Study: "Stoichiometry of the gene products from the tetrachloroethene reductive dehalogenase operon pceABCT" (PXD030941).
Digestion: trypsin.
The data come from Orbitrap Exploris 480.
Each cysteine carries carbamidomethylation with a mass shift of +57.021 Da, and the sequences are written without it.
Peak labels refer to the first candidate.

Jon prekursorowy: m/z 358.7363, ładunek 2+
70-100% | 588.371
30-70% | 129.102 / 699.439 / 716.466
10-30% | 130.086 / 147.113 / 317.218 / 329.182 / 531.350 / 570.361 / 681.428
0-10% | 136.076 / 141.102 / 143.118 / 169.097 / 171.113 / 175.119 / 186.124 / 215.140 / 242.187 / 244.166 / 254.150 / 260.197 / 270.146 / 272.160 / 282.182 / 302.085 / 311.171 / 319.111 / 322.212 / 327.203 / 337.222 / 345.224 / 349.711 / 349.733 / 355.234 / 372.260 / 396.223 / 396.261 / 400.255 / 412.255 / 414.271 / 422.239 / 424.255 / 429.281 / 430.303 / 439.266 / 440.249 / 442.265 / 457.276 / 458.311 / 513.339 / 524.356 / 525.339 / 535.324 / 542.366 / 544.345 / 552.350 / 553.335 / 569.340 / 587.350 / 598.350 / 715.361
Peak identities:
588.371	y6
129.102	y1-H2O
716.466	precursor
147.113	y1
130.086	y1-NH3
570.361	b6
317.218	y3
329.182	int(GTIG)
531.350	y5
430.303	y4
542.366	a6
440.249	b5-NH3
457.276	b5
260.197	y2
553.335	b6-NH3
439.266	b5-H2O
169.097	b2-NH3
552.350	b6-H2O
272.160	int(GTI)
254.150	int(GTI-H2O)
270.146	b3-NH3
372.260	a4
186.124	b2
400.255	b4
513.339	y5-H2O
171.113	int(IG)
242.187	y2-H2O
349.733	precursor-H2O++
215.140	int(TI)
429.281	a5
143.118	int(IG-CO)
Possible sequences:
1. KGTIGLK (prob. 99%)
Modifications: none
Molecular formula: C32H61N9O9
Precursor mass error: -1.6 ppm
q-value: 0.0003